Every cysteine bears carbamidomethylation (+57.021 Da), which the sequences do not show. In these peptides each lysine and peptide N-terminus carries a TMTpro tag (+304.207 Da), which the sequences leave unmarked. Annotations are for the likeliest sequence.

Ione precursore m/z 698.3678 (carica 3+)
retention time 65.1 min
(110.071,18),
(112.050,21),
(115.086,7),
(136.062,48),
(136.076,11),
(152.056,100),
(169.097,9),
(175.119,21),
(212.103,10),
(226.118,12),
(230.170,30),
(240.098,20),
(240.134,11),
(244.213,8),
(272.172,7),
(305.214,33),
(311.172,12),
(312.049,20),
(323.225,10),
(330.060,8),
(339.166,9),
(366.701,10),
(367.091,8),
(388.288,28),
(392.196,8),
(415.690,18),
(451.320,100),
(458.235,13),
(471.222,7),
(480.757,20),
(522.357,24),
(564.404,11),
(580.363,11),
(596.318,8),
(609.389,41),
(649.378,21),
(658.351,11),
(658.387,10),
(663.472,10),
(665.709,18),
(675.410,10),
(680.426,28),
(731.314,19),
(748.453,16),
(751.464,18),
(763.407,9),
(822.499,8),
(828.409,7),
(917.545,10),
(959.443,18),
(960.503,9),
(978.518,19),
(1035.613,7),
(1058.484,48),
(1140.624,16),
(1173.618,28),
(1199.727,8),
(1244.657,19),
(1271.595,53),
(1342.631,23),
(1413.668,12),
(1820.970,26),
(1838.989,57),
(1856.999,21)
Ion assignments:
y1 +K 451.320
y2 +A 522.357
y3 +S 609.389
y4 +A 680.426
y5 +A 751.464
y6 +A 822.499
y8 +VN 1035.613
b4++ 415.690
b6 +ID 1058.484
b8 +VN 1271.595
b9 +A 1342.631
b10 +A 1413.668
b4-H3PO4++ 366.701
b6-H3PO4 960.503
b6-H3PO4++ 480.757
b8-H3PO4 1173.618
b9-H3PO4 1244.657
b10-H3PO4++ 658.351
p-H3PO4+++ 665.709
whole tag 305.214
Leading candidate: SRS[Phospho]DIDVNAAASAK (85%); S[Phospho]RSDIDVNAAASAK (15%)
Mods: phosphorylation on S3
Molecular formula: C72[13C]14H148N21[15N]4O32P
Precursor mass error: +0.2 ppm
Bond coverage: 8 of 13
Protein match: CLIP-associating protein 1 (Clasp1, Q80TV8)
Location: 598-611
Precursor neutral mass: 2092.082 Da
Stretches of unproven order: S1-D4, I5-D6, V7-N8

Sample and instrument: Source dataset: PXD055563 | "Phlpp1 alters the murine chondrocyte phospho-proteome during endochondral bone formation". Sample origin: Mus musculus. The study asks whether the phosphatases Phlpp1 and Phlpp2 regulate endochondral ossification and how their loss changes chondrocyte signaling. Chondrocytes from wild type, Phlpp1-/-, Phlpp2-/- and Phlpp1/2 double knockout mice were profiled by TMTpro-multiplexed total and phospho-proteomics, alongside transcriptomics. Sample details: material: chondrocytes; extract: phosphopeptide enriched (Fe-NTA); fraction: 06. Digested with trypsin. Data acquired on Orbitrap Fusion Lumos.